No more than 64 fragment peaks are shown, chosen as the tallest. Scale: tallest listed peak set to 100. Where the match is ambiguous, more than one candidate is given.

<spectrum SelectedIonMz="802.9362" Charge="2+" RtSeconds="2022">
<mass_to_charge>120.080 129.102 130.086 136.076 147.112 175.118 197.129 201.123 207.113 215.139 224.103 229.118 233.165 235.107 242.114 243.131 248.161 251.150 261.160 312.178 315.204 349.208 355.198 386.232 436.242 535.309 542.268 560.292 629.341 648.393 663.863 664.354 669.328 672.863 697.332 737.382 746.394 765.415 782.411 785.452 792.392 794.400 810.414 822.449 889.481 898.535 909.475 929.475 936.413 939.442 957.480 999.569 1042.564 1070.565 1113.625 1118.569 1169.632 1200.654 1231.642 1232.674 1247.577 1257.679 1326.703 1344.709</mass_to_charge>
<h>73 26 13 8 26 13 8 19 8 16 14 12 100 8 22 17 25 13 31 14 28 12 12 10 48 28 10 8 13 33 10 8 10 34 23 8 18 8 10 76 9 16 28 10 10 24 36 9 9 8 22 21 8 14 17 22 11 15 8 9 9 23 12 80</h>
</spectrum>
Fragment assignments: 120.080: immonium F | 129.102: y(1)-H2O | 130.086: y(1)-NH3 | 147.112: y(1) | 197.129: internal TL-H2O | 207.113: internal FS-CO | 215.139: internal TL | 233.165: a(2) | 235.107: internal FS | 248.161: y(2) | 251.150: internal LH | 261.160: b(2) | 349.208: y(3) | 436.242: y(4) | 535.309: y(5) | 629.341: y(12)++ | 648.393: y(6) | 672.863: y(13)++ | 737.382: y(14)-H2O++ | 746.394: y(14)++ | 785.452: y(7) | 898.535: y(8) | 957.480: b(9) | 1042.564: a(10) | 1070.565: b(10) | 1113.625: y(10) | 1169.632: b(11) | 1200.654: y(11) | 1257.679: y(12) | 1326.703: y(13)-H2O | 1344.709: y(13)
Top candidate: LFSGSNTLHLVSTTK
ID confidence: high, 99%
Mods: none; Calculated monoisotopic mass: 1603.8570 Da; Bonds covered: 13 of 14; Protein match: Apolipoprotein B-100 (Apob, E9Q414); Protein's organism: Mus musculus; Residues whose order the peaks leave open: N6-T7

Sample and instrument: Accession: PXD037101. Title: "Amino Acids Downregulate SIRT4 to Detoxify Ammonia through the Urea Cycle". Sample organism: Mus musculus. Conditions of this sample: material: liver; extract: carbamyl-lysine peptide immunoenrichment. The enzyme used for digestion was trypsin. Fragmentation by HCD; spectra measured on Orbitrap Fusion Lumos.